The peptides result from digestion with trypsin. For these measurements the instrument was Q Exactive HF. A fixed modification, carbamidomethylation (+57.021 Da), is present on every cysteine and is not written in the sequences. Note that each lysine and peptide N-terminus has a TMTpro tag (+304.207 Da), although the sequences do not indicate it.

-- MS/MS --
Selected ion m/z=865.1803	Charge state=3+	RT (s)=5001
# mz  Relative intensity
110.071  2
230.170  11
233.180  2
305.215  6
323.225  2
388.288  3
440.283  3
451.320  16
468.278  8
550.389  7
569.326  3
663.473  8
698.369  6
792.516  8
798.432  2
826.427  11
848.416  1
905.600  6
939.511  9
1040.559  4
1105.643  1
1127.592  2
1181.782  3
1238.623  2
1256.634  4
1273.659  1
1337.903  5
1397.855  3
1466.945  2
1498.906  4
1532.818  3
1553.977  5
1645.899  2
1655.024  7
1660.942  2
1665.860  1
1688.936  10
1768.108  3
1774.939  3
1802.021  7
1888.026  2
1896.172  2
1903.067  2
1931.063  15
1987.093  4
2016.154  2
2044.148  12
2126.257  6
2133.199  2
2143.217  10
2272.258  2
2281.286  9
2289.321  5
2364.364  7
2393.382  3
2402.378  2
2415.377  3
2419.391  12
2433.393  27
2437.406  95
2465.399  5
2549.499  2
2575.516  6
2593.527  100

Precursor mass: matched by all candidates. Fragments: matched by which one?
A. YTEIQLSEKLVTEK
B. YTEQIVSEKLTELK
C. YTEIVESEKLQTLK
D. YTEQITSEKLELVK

The answer is D. Matched b and y ions by option: 9 for A, 11 for B, 7 for C and 25 for D.

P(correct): 0.99
What each peak is: 305.215 = whole tag | 440.283 = a1 | 451.320 = y1 | 468.278 = b1 | 550.389 = y2 | 569.326 = b2 | 663.473 = y3 | 698.369 = b3 | 792.516 = y4 | 798.432 = a4 | 826.427 = b4 | 905.600 = y5 | 939.511 = b5 | 1040.559 = b6 | 1127.592 = b7 | 1238.623 = b8-H2O | 1256.634 = b8 | 1337.903 = y6 | 1466.945 = y7 | 1553.977 = y8 | 1655.024 = y9 | 1660.942 = a9 | 1688.936 = b9 | 1768.108 = y10 | 1802.021 = b10 | 1896.172 = y11 | 1903.067 = a11 | 1931.063 = b11 | 2016.154 = a12 | 2044.148 = b12 | 2126.257 = y13 | 2143.217 = b13 | 2593.527 = parent